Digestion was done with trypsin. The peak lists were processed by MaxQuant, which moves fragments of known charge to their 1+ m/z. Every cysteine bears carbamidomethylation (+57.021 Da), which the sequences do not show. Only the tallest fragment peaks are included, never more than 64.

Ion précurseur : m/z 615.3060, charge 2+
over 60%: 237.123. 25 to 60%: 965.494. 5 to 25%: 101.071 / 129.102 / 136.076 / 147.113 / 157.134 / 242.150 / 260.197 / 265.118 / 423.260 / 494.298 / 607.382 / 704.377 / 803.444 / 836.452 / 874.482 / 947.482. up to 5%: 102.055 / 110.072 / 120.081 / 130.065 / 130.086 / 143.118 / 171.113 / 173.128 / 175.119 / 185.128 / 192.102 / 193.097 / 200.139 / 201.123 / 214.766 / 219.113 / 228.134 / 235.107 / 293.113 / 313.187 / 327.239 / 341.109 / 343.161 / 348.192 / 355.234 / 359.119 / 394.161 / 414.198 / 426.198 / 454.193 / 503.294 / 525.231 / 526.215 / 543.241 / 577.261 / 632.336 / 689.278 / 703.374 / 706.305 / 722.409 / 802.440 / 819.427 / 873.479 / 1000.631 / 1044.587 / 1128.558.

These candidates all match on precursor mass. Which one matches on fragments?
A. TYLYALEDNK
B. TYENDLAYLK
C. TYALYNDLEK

Choose B, TYENDLAYLK. Count the b and y ions that match: 4 for A, 11 for B and 4 for C.

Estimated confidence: 0.99
Assigned peaks:
102.055	imm E
129.102	y1-18
130.086	y1-17
136.076	imm Y
147.113	y1
157.134	internal LA-28
185.128	internal LA
235.107	internal AY
237.123	a2
260.197	y2
265.118	b2
293.113	internal YE
341.109	internal END-18
343.161	internal NDL
348.192	internal LAY
359.119	internal END
394.161	b3
414.198	internal NDLA
423.260	y3
494.298	y4
607.382	y5
722.409	y6
819.427	y7-17
836.452	y7
947.482	y8-18
965.494	y8
1128.558	y9